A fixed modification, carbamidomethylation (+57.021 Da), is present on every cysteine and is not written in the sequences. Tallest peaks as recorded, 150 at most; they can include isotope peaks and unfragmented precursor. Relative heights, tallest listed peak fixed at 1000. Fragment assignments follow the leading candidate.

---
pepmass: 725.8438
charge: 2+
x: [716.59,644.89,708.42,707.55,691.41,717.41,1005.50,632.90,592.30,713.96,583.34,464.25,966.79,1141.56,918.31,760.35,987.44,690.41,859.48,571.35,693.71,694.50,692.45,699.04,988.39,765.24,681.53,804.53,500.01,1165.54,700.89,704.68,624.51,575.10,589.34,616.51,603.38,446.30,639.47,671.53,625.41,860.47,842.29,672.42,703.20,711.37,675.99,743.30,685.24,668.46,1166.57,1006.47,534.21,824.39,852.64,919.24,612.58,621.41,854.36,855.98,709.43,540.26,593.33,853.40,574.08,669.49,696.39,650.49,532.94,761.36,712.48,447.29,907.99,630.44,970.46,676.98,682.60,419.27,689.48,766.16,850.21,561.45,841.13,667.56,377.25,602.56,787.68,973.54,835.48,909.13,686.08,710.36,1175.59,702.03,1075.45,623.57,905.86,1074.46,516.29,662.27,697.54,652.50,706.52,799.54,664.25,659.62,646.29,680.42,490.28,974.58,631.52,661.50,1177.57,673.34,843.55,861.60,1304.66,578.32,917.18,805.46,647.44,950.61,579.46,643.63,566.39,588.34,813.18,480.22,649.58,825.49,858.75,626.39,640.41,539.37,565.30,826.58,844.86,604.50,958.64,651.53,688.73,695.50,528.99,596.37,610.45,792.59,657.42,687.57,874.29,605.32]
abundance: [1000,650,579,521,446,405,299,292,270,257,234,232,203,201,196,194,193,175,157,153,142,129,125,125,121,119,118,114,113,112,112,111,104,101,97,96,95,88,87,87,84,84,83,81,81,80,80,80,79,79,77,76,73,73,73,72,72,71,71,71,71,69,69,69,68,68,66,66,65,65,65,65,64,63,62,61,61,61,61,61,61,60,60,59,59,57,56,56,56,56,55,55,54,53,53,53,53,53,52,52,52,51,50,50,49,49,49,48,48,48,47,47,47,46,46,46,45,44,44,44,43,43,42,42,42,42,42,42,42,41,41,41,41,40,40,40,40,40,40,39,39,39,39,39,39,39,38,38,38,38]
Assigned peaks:
y3 377.25
y4 464.25
y5 592.30
y6 691.41
y7 804.53
y9 1005.50
y10 1165.54
y10²⁺ 583.34
y11²⁺ 632.90
y12²⁺ 690.41
b7 760.35
b8 859.48
b9 987.44
b10 1074.46
b11 1175.59
b12 1304.66
b7-NH3 743.30
b8-NH3 842.29
b9-NH3 970.46
b4 or y4-H2O 446.30
prec-H2O²⁺ 716.59
y5 iso1 593.33
y6 iso1 692.45
b7 iso1 761.36
y7 iso1 805.46
b8 iso1 860.47
b9 iso1 988.39
y9 iso1 1006.47
y10 iso1 1166.57
First choice: ADVCSNIVQSTEK
Chance of being right: 99%
Modifications: only the fixed ones | Elemental formula: C58H99N17O24S | Calculated monoisotopic mass: 1449.6770 Da | Precursor error: -2.7 ppm | Cleavages seen: 11 of 12 | Residues the ladder does not order: S5-N6

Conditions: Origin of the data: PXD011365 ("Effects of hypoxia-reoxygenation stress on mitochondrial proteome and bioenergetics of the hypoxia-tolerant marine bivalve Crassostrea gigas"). The material is from Magallana gigas. Sample details: material: gill mitochondria; extract: phosphoprotein-enriched mitochondrial proteins. Peptides were generated by digestion with trypsin. The fragment scans are low resolution (about ±0.5 m/z).